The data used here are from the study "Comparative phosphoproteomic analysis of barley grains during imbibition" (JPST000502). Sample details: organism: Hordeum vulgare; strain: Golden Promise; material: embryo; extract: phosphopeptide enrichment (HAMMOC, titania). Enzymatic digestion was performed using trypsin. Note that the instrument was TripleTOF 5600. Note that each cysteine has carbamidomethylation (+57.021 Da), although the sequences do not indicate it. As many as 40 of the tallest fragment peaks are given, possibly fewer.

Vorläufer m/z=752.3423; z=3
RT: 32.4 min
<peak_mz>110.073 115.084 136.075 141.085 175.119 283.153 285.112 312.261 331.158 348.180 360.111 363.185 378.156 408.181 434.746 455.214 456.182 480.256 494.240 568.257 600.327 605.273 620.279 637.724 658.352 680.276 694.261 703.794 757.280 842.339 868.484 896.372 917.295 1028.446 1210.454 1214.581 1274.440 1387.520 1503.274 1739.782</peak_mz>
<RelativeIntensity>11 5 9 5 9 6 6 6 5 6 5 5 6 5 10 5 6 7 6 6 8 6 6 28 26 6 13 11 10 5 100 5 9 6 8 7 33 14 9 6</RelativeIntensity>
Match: HM[Oxidation]IEDDCADNGIPLPNVNSK
Confidence: 90%
Lower-ranked matches: -
Modifications: oxidation on M2; Theoretical neutral mass: 2253.9994 Da; Precursor mass error: +2.5 ppm; Intensity explained: 60%; Bonds covered: 5 of 19; Measured neutral mass: 2254.005 Da; Order not shown by the fragments: H1-D6, A8-G11, P13-L14, P15-K20
Fragment ions:
110.07 → imm. H
331.16 → y3-NH3
434.75 → y8²⁺
637.72 → b11²⁺
658.35 → y6
694.26 → b12²⁺
757.28 → b6
868.48 → y8
896.37 → b16-NH3²⁺
917.30 → b7
1274.44 → b11
1387.52 → b12